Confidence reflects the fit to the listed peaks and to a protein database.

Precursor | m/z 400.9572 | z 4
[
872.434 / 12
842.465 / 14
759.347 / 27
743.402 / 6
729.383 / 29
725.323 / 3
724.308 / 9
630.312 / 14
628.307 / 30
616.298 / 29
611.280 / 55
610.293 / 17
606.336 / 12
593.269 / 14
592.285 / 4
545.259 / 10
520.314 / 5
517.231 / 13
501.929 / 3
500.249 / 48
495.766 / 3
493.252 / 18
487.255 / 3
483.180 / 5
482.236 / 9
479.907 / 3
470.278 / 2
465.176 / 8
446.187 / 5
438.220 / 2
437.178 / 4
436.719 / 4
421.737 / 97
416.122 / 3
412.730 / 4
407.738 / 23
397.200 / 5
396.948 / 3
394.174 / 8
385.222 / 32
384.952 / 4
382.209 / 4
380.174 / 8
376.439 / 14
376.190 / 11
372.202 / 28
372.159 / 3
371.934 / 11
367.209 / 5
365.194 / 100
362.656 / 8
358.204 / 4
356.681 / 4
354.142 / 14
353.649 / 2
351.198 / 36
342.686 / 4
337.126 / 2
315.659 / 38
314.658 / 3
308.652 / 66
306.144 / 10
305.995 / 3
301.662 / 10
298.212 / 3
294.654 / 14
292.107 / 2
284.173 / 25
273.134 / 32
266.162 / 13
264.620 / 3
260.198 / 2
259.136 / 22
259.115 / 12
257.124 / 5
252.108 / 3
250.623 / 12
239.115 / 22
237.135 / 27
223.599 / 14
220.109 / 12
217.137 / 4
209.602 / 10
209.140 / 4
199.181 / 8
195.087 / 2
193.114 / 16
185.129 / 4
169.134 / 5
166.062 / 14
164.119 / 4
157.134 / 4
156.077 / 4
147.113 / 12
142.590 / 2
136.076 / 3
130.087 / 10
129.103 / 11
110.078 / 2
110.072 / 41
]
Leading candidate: VHNGHALLMQDTHK (confident, 99%)
Modified residues: none; Explained intensity: 65%; Bonds covered: 11 of 13; From protein: Bifunctional 3'-phosphoadenosine 5'-phosphosulfate synthase 1 (PAPSS1, O43252); Location: 424-437; Species: Homo sapiens; Order taken from the database: N3-H5
Peaks accounted for:
m/z 110.072: H immonium
m/z 129.103: y1-H2O
m/z 130.087: y1-NH3
m/z 142.590: y2²⁺
m/z 147.113: y1
m/z 157.134: internal AL-CO
m/z 185.129: internal AL
m/z 193.114: y3²⁺
m/z 195.087: internal GH
m/z 209.140: a2
m/z 237.135: b2
m/z 239.115: internal TH
m/z 252.108: internal HN
m/z 264.620: b5-NH3²⁺
m/z 266.162: y2-H2O
m/z 273.134: b5²⁺
m/z 284.173: y2
m/z 298.212: internal ALL
m/z 306.144: y5-NH3²⁺
m/z 308.652: b6²⁺
m/z 314.658: y5²⁺
m/z 354.142: internal DTH
m/z 356.681: b7-NH3²⁺
m/z 365.194: b7²⁺
m/z 367.209: y3-H2O
m/z 376.190: y13⁴⁺
m/z 376.439: y13⁴⁺ M+1
m/z 380.174: y6²⁺
m/z 385.222: y3
m/z 412.730: b8-H2O²⁺
m/z 421.737: b8²⁺
m/z 436.719: y7²⁺
m/z 446.187: internal HNGH
m/z 482.236: y4-H2O
m/z 487.255: b9²⁺
m/z 500.249: y4
m/z 545.259: b5
m/z 610.293: y5-H2O
m/z 611.280: y5-NH3
m/z 616.298: b6
m/z 628.307: y5
m/z 729.383: b7
m/z 759.347: y6
m/z 842.465: b8
m/z 872.434: y7

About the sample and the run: Material from Homo sapiens was analysed. The technique used to fragment the peptides was HCD.